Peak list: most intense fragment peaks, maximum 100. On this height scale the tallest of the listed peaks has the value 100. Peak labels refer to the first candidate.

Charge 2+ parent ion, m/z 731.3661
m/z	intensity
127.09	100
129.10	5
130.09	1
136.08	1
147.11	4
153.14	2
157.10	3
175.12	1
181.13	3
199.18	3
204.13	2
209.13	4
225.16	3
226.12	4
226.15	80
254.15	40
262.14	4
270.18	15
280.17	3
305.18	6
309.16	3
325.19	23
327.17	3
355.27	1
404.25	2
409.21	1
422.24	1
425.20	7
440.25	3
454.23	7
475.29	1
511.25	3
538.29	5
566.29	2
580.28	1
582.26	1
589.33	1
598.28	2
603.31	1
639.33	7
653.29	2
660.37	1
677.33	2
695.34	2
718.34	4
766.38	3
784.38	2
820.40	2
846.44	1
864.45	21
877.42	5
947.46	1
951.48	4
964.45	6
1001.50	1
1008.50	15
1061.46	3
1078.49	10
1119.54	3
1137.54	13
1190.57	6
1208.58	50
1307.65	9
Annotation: 127.09 is a1+, 129.10 is y1-H2O+, 130.09 is y1-NH3+, 136.08 is imm. Y, 147.11 is y1+, 226.12 is int PQ, 226.15 is a2+, 254.15 is b2+, 262.14 is y2+, 309.16 is int PQT-H2O, 325.19 is b3+, 327.17 is int PQT, 425.20 is y3+, 440.25 is int PQTL, 454.23 is b4+, 511.25 is b5+, 538.29 is y4+, 580.28 is b6-H2O+, 598.28 is b6+, 603.31 is int PQTLY, 639.33 is y5+, 677.33 is b7-H2O+, 695.34 is b7+, 718.34 is int PQTLYD, 846.44 is y7-H2O+, 864.45 is y7+, 951.48 is y8+, 1008.50 is y9+, 1119.54 is y10-H2O+, 1137.54 is y10+, 1190.57 is y11-H2O+, 1208.58 is y11+, 1307.65 is y12+
Candidate sequences: {"[Carbamidomethyl]-PVAEGSPQTLYDK": "moderate, 80%"}

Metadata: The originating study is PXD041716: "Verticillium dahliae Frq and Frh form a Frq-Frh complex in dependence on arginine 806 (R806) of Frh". The sample under study is from Verticillium dahliae JR2. The sample: strain: JR2; material: mycelium; medium: simulated xylem medium; time: 2 days; extract: GFP pull-down eluate. Digest: trypsin. Measured on Q Exactive HF. Fragment peaks have been charge-reduced to 1+ wherever their charge could be determined.